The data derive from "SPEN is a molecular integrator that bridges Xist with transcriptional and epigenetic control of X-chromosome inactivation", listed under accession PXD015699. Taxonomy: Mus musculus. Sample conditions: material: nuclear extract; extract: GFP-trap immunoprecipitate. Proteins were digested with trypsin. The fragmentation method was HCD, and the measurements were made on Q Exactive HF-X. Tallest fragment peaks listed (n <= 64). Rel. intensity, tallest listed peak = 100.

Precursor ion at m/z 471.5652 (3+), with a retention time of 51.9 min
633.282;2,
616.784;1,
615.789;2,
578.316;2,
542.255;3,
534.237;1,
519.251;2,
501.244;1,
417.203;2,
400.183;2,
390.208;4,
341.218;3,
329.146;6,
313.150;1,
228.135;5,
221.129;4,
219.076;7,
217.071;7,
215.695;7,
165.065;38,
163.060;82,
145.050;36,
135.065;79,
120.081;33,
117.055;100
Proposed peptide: VQIFEYNENTR, probability 90%
PTMs: none
Elemental formula: C62H93N17O21
Error: +0.4 ppm
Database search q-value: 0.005
Organism: Mus musculus
Fragment assignments: 390.21 -> y3, 519.25 -> y4, 228.14 -> b2, 341.22 -> b3, 501.24 -> y4-H2O, 120.08 -> imm F